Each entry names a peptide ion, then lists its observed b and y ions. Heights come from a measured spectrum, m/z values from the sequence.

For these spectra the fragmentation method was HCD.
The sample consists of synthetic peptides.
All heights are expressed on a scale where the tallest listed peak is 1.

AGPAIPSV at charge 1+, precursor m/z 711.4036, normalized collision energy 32
* 205.118 0.04 y2
* 226.119 0.20 b3
* 297.156 1.00 b4
* 302.171 0.54 y3
* 410.240 0.36 b5
* 415.255 0.05 y4
* 507.293 0.02 b6
* 583.345 0.01 y6

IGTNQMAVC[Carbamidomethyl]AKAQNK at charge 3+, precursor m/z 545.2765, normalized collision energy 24
* 171.113 0.09 b2
* 272.160 0.06 b3
* 410.211 0.09 y7++
* 459.745 0.03 y8++
* 460.251 0.06 y4
* 495.263 0.12 y9++
* 514.262 0.03 b5
* 560.784 0.31 y10++
* 624.813 0.19 y11++
* 659.383 0.03 y6
* 681.834 0.31 y12++
* 716.340 0.03 b7
* 732.358 0.38 y13++
* 760.869 1.00 y14++
* 819.414 0.06 y7
* 918.483 0.03 y8

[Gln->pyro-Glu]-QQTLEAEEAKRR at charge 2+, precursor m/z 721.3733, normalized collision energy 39
* 175.119 0.63 y1
* 240.098 0.52 b2
* 331.220 0.03 y2
* 341.146 1.00 b3
* 394.722 0.04 y6++
* 430.241 0.30 y7++
* 454.230 0.19 b4
* 459.315 0.02 y3
* 494.762 0.07 y8++
* 530.352 0.08 y4
* 551.304 0.07 y9++
* 583.272 0.08 b5
* 601.828 0.05 y10++
* 654.309 0.03 b6
* 659.395 0.05 y5
* 788.437 0.04 y6
* 859.474 0.09 y7
* 988.517 0.06 y8
* 1101.601 0.02 y9
* 1267.628 0.04 b11

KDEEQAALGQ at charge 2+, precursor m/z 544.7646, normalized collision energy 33
* 147.076 0.71 y1
* 204.098 1.00 y2
* 244.129 0.06 b2
* 315.640 0.03 b5++
* 317.182 0.17 y3
* 351.159 0.08 b6++
* 373.172 0.03 b3
* 386.677 0.05 b7++
* 388.219 0.04 y4
* 459.256 0.02 y5
* 502.214 0.03 b4
* 630.273 0.07 b5
* 701.310 0.15 b6
* 772.347 0.34 b7
* 885.431 0.22 b8
* 942.453 0.08 b9

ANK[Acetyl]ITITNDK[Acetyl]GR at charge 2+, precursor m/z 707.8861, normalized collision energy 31
* 175.119 0.01 y1
* 186.087 0.03 b2
* 232.140 0.03 y2
* 356.193 0.72 b3
* 402.246 0.10 y3
* 469.277 0.05 b4
* 517.273 0.03 y4
* 570.325 0.02 b5
* 631.316 0.09 y5
* 732.363 0.35 y6
* 845.448 0.21 y7
* 946.495 1.00 y8
* 1059.579 0.38 y9
* 1229.685 0.04 y10

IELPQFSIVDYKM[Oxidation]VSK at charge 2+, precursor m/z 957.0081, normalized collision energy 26
* 234.145 0.04 y2
* 243.134 0.19 b2
* 356.218 0.06 b3
* 480.249 0.04 y4
* 581.329 0.02 b5
* 608.344 0.02 y5
* 728.398 0.04 b6
* 771.407 0.07 y6
* 779.403 1.00 y13++
* 835.945 0.31 y14++
* 886.434 0.06 y7
* 900.466 0.04 y15++
* 928.514 0.04 b8
* 985.502 0.11 y8
* 1098.586 0.04 y9
* 1185.618 0.13 y10
* 1332.687 0.07 y11
* 1557.798 0.07 y13